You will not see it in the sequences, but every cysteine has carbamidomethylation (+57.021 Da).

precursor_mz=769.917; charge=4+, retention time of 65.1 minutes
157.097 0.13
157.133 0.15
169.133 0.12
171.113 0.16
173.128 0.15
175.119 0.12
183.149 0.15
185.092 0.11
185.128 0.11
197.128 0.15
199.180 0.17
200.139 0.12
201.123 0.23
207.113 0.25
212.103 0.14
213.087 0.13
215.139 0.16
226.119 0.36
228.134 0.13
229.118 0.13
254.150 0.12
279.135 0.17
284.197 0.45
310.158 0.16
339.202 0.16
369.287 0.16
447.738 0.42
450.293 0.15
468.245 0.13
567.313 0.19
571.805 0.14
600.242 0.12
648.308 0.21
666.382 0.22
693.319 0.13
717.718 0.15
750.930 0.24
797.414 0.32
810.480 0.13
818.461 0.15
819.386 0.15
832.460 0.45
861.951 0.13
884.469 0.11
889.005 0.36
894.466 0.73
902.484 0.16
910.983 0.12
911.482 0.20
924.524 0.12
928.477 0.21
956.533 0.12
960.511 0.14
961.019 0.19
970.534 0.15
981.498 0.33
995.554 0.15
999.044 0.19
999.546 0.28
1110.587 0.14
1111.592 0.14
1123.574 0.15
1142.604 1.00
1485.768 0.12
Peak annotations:
  447.738 y8++
  750.930 b14++
  797.414 y7
  832.460 b15++
  889.005 b16++
  894.466 y8
  970.534 b17++
  981.498 y9
  999.044 b18++
  999.546 b18++ M+1
Rank 1: KFVTISDLRAQIAGYLYGVSPPDNPQVK (confidence 0.90)
PTMs: none
Chemical formula: C141H222N36O41
Cleavages seen: 8 of 27
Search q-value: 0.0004
From protein: Pre-mRNA-processing-splicing factor 8 (Prp8, A1Z8U0)
Residues: 2173-2200

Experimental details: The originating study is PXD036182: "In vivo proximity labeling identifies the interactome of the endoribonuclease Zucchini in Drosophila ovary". The origin of the sample is Drosophila melanogaster. Sample conditions: material: ovary; genotype: transgenic Zucchini-TurboID; treatment: bait: Zucchini-TurboID; extract: streptavidin-enriched biotinylated peptides. The protease here was trypsin. Acquired on Orbitrap Eclipse with HCD.